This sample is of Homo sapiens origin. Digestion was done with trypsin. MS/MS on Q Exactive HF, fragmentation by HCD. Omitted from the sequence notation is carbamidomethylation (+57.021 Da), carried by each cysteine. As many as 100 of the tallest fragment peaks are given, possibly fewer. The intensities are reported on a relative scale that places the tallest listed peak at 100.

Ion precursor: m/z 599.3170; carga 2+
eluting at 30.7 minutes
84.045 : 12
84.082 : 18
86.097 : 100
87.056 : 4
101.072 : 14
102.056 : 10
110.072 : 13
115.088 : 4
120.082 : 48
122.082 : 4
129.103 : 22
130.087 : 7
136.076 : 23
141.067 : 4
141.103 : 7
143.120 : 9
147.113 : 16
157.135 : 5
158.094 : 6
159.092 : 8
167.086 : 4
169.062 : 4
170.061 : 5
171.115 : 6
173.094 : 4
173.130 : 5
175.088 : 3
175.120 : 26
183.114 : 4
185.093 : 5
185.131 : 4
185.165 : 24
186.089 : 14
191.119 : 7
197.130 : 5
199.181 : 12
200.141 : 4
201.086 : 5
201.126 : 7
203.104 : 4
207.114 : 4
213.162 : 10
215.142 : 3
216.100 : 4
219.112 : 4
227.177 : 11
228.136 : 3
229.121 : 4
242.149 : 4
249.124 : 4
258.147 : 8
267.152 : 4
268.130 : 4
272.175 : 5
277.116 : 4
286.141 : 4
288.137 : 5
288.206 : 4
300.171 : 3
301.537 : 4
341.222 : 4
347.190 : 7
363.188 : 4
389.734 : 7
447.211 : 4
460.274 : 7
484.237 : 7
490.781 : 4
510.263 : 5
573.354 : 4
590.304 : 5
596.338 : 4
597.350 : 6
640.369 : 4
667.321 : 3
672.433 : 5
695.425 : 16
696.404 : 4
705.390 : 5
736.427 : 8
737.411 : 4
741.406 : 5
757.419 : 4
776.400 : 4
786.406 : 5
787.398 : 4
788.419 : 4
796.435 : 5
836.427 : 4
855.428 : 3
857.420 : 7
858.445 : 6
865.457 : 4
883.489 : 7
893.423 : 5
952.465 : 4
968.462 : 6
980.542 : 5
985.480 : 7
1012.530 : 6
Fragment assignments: 147.113 y1 +K, 347.190 y3 +AE, 460.274 y4 +I, 573.354 y5 +I, 736.427 y6 +Y, 865.457 y7 +E, 1012.530 y8 +F, 186.089 b2 +AN, 129.103 y1-H2O, 130.087 y1-NH3, 258.147 y2-H2O, 169.062 b2-NH3, 158.094 a2, 590.304 p-H2O++, 84.045 imm(E-H2O), 84.082 imm(K-NH3), 86.097 imm(L/I), 87.056 imm(N), 102.056 imm(E), 120.082 imm(F), 136.076 imm(Y)
Assignment: ANFEYIIAEK, probability 95%
Formula: C56H84N12O17 | Calculated mass: 1196.6077 Da | Error: +9.8 ppm | Intensity explained: 42% | Bonds covered: 7 of 9 | From protein: Enoyl-CoA hydratase, mitochondrial (ECHS1, P30084) | Position in protein: 31-40 | Species: Homo sapiens | Cleavage: one end was not made by the enzyme